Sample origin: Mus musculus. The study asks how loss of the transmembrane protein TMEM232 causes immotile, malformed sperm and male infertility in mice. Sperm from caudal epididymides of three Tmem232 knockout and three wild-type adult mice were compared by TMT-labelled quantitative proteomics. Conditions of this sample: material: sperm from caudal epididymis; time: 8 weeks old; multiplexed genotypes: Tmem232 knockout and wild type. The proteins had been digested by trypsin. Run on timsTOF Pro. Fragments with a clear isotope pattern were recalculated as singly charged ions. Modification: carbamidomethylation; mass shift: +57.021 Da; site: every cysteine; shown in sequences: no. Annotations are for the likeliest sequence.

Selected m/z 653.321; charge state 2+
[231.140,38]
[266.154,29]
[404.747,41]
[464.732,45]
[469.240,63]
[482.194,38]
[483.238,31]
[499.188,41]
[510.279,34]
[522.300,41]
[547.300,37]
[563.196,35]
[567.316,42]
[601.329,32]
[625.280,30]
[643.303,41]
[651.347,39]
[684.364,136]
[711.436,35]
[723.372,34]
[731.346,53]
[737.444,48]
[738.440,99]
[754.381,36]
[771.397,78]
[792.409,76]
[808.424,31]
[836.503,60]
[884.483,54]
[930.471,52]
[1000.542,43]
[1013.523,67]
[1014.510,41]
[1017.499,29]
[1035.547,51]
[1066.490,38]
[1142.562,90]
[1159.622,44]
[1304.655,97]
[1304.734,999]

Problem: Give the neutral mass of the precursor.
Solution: 1304.627 Da; that is (m/z − 1.00728) times 2.

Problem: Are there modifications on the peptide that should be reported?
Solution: None.

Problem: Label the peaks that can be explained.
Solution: 547.300 is y5; 684.364 is y6 +H; 771.397 is y7 +S; 884.483 is y8 +L; 1013.523 is y9 +E; 1142.562 is y10 +E

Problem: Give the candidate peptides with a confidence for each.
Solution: YEELSHLAESK - almost certain

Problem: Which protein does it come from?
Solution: Utrophin (Utrn, E9Q6R7), residues 1318 to 1328.

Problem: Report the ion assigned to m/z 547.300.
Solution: The peak at m/z 547.300 comes from y5, that is, the last 5 residues (LAESK), charge 1+.